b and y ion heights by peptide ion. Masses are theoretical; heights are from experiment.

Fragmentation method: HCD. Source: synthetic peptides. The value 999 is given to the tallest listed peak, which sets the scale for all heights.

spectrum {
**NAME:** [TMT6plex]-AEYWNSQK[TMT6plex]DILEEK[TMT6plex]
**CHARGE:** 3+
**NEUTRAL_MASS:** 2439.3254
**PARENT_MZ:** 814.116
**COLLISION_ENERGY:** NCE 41
mz        INTENSITY annotation
301.207   509       b1
376.276   669       y1
430.250   999       b2
505.318   420       y2
593.313   569       b3
634.361   310       y3
666.911   60        y7^2
730.940   30        y8^2
733.396   70        b8^2
747.445   310       y4
774.456   70        y9^2
779.393   200       b4
790.909   539       b9^2
831.477   30        y10^2
847.451   60        b10^2
860.529   240       y5
893.435   200       b5
903.993   60        b11^2
924.517   30        y11^2
968.514   50        b12^2
975.556   130       y6
980.468   80        b6
1006.049  20        y12^2
1033.036  10        b13^2
1108.526  70        b7
}

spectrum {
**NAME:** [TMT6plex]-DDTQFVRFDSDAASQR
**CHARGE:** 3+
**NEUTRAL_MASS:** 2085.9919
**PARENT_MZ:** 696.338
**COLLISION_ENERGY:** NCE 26
mz        INTENSITY annotation
175.119   210       y1
303.178   20        y2
345.197   80        b1
390.210   30        y3
460.224   480       b2
498.723   20        y9^2
532.284   799       y5
546.288   160       b7^2
561.272   30        b3
619.822   20        b8^2
647.311   50        y6
677.335   859       b9^2
689.330   150       b4
699.842   20        y12^2
720.852   30        b10^2
734.343   420       y7
778.365   999       b11^2
813.883   120       b12^2
814.395   509       y14^2
836.399   90        b5
849.402   180       b13^2
871.908   60        y15^2
892.918   90        b14^2
935.467   30        b6
956.947   100       b15^2
996.438   70        y9
}

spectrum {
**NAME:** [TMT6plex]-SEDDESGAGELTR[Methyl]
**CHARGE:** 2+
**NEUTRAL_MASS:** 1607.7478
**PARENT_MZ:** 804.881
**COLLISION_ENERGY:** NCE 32
mz        INTENSITY annotation
189.135   809       y1
290.182   70        y2
317.202   290       b1
403.266   440       y3
446.245   350       b2
532.309   30        y4
561.272   999       b3
589.330   100       y5
660.367   50        y6
676.299   939       b4
717.389   150       y7
892.373   140       b6
933.464   649       y9
949.395   140       b7
1020.432  190       b8
1048.491  539       y10
1077.453  120       b9
1163.517  110       y11
1206.496  410       b10
1319.580  130       b11
1420.628  130       b12
}

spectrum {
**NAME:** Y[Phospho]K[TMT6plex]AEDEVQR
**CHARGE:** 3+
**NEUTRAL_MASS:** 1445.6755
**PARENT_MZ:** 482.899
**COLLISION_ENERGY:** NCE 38
mz        INTENSITY annotation
175.119   999       y1
303.178   390       y2
402.246   390       y3
531.289   450       y4
601.295   929       b2
646.315   869       y5
672.332   350       b3
775.358   160       y6
846.395   260       y7
}

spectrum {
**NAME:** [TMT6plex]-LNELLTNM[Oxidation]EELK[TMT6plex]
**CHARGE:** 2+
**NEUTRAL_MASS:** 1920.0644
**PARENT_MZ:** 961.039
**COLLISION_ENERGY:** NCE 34
mz        INTENSITY annotation
343.254   669       b1
376.276   999       y1
457.297   320       b2
489.360   589       y2
586.340   889       b3
618.402   360       y3
699.424   879       b4
747.445   240       y4
812.508   869       b5
913.556   350       b6
1008.523  170       y6
1027.599  190       b7
1109.571  270       y7
1222.655  120       y8
1303.677  50        b9
1335.739  120       y9
1432.719  60        b10
1545.803  60        b11
}

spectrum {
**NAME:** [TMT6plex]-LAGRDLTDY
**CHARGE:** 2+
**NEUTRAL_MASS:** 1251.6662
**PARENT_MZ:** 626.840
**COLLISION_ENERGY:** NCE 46
mz        INTENSITY annotation
182.081   467       y1
297.108   208       y2
314.211   311       b4^2
343.254   999       b1
371.724   688       b5^2
398.156   39        y3
414.291   610       b2
428.266   78        b6^2
471.313   402       b3
478.790   65        b7^2
536.303   104       b8^2
627.414   26        b4
742.441   26        b5
910.427   52        y8
}

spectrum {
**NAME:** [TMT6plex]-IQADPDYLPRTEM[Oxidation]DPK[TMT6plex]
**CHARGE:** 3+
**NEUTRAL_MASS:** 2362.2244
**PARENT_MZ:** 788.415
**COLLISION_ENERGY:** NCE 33
mz        INTENSITY annotation
343.254   150       b1
376.276   50        y1
471.313   100       b2
473.328   999       y2
542.350   40        b3
588.355   20        y3
609.821   20        y8^2
657.377   619       b4
699.883   20        b10^2
735.391   10        y4
747.895   160       y10^2
814.928   20        b12^2
853.935   180       y12^2
869.457   200       b6
945.959   100       b14^2
946.967   60        y14^2
1032.520  30        b7
1145.604  30        b8
}

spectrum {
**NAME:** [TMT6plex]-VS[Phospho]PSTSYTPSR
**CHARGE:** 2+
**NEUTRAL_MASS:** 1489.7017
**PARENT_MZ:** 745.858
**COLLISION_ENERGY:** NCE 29
mz        INTENSITY annotation
175.119   140       y1
262.151   10        y2
329.239   240       b1
359.204   160       y3
460.251   70        y4
496.237   340       b2
623.315   40        y5
710.347   90        y6
811.394   60        y7
995.479   999       y9
1031.465  10        b7
1132.512  10        b8
1162.478  20        y10
}

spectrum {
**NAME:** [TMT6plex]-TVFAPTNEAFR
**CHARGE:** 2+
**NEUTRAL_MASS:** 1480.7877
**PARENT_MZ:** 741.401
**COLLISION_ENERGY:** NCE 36
mz        INTENSITY annotation
175.119   440       y1
322.187   80        y2
331.218   749       b1
393.224   400       y3
417.709   20        y7^2
430.286   609       b2
522.267   70        y4
577.355   689       b3
636.310   60        y5
648.392   999       b4
737.358   40        y6
745.445   20        b5
834.410   460       y7
846.492   110       b6
905.448   300       y8
960.535   100       b7
1052.516  470       y9
1089.578  130       b8
1151.584  310       y10
1160.615  90        b9
1307.683  90        b10
}

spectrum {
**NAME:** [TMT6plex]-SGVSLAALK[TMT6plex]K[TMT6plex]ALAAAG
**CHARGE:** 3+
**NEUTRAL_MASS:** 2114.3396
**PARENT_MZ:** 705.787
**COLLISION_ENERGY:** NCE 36
mz        INTENSITY annotation
317.202   200       b1
473.292   240       b3
560.324   440       b4
594.397   240       y8^2
643.416   480       b9^2
650.939   240       y9^2
673.408   480       b5
686.458   320       y10^2
721.977   200       y11^2
744.445   480       b6
778.519   280       y12^2
815.482   320       b7
822.045   759       b10^2
830.530   280       y7
857.563   200       b11^2
871.569   999       y14^2
900.080   599       y15^2
}

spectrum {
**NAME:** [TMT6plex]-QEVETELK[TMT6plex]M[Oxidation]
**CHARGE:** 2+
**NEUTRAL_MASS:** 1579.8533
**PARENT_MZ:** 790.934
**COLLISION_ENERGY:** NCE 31
mz        INTENSITY annotation
358.229   410       b1
487.271   659       b2
523.311   110       y2
586.340   340       b3
636.395   160       y3
708.411   999       b8^2
715.382   420       b4
816.430   200       b5
866.485   160       y5
945.473   539       b6
995.528   140       y6
1058.557  360       b7
1094.596  180       y7
1223.639  160       y8
}

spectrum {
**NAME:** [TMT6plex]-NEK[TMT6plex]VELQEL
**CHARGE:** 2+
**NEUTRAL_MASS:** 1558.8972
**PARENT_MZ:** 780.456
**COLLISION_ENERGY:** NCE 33
mz        INTENSITY annotation
132.102   30        y1
261.145   10        y2
344.213   50        b1
389.203   30        y3
465.295   120       b4^2
473.256   80        b2
502.287   10        y4
529.816   529       b5^2
586.358   430       b6^2
650.387   909       b7^2
714.909   999       b8^2
830.514   30        b3
929.582   50        b4
1058.625  80        b5
1087.656  40        y7
1171.709  70        b6
1216.699  20        y8
1299.767  10        b7
}

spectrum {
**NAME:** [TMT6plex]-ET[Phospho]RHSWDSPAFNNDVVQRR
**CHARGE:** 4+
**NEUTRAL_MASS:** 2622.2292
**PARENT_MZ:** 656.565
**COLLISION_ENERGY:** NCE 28
mz        INTENSITY annotation
175.119   400       y1
230.143   30        y3^2
279.677   50        y4^2
329.211   999       y5^2
331.220   50        y2
348.668   100       b3^2
359.213   210       b1
386.725   50        y6^2
417.197   50        b4^2
443.746   40        y7^2
459.279   70        y3
500.768   50        y8^2
540.227   30        b2
553.753   80        b6^2
558.347   80        y4
574.302   50        y9^2
609.821   50        y10^2
611.266   240       b7^2
617.939   30        b13^3
643.310   130       y16^3
654.782   100       b8^2
658.347   260       y11^2
695.344   220       y17^3
701.863   709       y12^2
738.827   140       b10^2
759.376   100       y13^2
852.416   130       y14^2
895.932   160       y15^2
926.404   70        b13^2
964.462   120       y16^2
983.918   60        b14^2
}